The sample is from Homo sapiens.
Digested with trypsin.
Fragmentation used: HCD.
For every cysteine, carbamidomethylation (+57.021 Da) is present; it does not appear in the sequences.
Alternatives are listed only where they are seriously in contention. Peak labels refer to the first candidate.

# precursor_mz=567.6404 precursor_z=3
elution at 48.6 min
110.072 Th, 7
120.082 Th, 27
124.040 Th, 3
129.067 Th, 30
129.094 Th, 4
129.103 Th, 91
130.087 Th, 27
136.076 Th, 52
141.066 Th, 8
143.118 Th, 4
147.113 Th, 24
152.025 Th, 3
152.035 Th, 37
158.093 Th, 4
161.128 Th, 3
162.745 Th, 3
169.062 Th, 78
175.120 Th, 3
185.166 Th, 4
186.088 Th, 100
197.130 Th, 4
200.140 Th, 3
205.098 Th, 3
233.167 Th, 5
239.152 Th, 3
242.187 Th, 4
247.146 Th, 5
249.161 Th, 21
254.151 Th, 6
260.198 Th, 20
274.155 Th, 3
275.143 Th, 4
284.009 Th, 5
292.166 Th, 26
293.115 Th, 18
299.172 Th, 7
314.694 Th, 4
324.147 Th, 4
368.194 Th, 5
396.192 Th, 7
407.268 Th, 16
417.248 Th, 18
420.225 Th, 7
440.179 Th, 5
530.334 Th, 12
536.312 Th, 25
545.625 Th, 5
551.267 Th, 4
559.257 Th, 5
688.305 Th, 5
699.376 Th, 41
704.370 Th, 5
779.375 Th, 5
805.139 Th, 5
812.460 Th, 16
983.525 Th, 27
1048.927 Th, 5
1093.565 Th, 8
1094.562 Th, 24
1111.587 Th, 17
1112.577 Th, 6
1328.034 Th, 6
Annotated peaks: 147.113 = y1 +K, 260.198 = y2 +L, 407.268 = y3 +F, 536.312 = y4 +E, 699.376 = y5 +Y, 812.460 = y6 +L, 983.525 = y8 +GN, 1111.587 = y9 +Q, 186.088 = b2 +GQ, 299.172 = b3 +I, 129.103 = y1-18, 130.087 = y1-17, 242.187 = y2-18, 1093.565 = y9-18, 1094.562 = y9-17, 169.062 = b2-17, 158.093 = a2, 292.166 = int YK, 293.115 = int YE, 420.225 = int YKQ, 120.082 = F immonium, 136.076 = Y immonium
Putative peptide: GQIYKQGNLYEFLK
Confidence: secure
PTMs: none
Molecular formula: C80H121N19O22
Error: +3.5 ppm
Share of listed intensity explained: 70%
Bonds covered: 10 of 13
Protein match: 5'-nucleotidase domain-containing protein 3 (NT5DC3, Q86UY8)
Location: 362-375
Observed mass: 1699.899 Da